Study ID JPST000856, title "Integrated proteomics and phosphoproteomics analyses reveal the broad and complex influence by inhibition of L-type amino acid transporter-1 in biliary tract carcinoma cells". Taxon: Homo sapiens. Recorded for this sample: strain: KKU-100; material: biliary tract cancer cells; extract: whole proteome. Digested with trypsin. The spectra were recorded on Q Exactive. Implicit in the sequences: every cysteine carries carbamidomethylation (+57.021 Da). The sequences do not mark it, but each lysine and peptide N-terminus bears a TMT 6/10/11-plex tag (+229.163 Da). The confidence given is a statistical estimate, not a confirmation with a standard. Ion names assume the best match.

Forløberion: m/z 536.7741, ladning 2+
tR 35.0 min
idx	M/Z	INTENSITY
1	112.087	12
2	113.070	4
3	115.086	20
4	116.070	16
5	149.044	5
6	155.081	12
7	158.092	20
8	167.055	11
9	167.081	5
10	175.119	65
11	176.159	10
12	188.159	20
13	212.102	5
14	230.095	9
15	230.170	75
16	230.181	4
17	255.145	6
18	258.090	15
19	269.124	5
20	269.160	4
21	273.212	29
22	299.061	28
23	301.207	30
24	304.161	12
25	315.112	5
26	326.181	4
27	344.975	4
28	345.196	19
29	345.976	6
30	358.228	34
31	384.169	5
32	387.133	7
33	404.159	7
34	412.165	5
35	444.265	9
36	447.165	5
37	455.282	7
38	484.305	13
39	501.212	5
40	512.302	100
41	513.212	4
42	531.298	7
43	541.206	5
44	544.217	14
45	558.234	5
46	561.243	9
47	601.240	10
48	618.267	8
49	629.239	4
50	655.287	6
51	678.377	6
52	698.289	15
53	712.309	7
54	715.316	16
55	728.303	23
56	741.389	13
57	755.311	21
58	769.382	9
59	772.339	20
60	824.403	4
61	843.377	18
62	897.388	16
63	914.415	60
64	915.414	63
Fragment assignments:
y(1) +R	175.119
y(2) +E	304.161
y(4) +PC	561.243
y(5) +G	618.267
y(6) +P	715.316
y(7) +G	772.339
b(1) +A	301.207
b(2) +G	358.228
b(3) +P	455.282
b(4) +G	512.302
b(6) +PC	769.382
y(1)-NH3	158.092
y(3)-NH3	447.165
y(4)-NH3	544.217
y(5)-NH3	601.240
y(6)-NH3	698.289
y(7)-NH3	755.311
a(1)	273.212
a(4)	484.305
a(6)	741.389
int GP	155.081
int GPG	212.102
int PC-CO	230.095
int PC	258.090
int GPC	315.112
int PCE	387.133
int PGPC	412.165
int PGPCE	541.206
imm(R-NH3)	112.087
tag ion	230.170
Best candidate: AGPGPCER
Reliability: almost certain, 99%
Also possible: none
Modified residues: only the fixed ones; Formula: C41[13C]4H74N13[15N]O14S; Mass error: +0.2 ppm; Explained intensity: 59%; Backbone bonds with an ion: 6 of 7; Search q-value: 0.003; From protein: Sequestosome-1 (SQSTM1, Q13501); Residues: 39-46